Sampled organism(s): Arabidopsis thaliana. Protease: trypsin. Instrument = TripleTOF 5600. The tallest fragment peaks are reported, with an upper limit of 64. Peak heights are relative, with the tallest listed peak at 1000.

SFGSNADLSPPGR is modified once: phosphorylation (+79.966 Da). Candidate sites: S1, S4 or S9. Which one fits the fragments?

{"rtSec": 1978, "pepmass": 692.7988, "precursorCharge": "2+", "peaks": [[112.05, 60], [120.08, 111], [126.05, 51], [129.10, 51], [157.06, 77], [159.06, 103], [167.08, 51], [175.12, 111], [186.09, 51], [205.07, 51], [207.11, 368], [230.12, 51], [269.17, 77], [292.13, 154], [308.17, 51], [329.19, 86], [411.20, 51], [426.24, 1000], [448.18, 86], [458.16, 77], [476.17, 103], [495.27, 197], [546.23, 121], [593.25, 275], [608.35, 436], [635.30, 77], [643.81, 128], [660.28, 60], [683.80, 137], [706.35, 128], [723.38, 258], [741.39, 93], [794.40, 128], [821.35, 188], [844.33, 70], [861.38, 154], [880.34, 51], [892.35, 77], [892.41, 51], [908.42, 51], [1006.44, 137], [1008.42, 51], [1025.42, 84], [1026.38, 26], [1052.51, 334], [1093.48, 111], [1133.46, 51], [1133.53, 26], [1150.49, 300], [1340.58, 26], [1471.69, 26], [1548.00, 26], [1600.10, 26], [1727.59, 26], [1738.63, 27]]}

Site: S9. Peptide: SFGSNADLS(+79.97)PPGR. Take y5+ at 593.25, y7+ at 821.35 and y9+ at 1006.44: this evidence fits S9 and not S4. S9 fits y5+ at 593.25, y7+ at 821.35 and y11+ at 1150.49; the alternative, S1, fails to.

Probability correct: 0.99
What each peak is:
120.08: immonium F
175.12: y1+
207.11: a2+
292.13: b3+
329.19: y3+
426.24: y4+
476.17: b5-NH3+
495.27: y5-H3PO4+
546.23: b6-H2O+
593.25: y5+
608.35: y6-H3PO4+
643.81: p-H3PO4++
683.80: p-H2O++
723.38: y7-H3PO4+
821.35: y7+
861.38: b9-H3PO4+
892.41: y8+
1006.44: y9+
1052.51: y11-H3PO4+
1093.48: y10+
1133.46: y11-NH3+
1150.49: y11+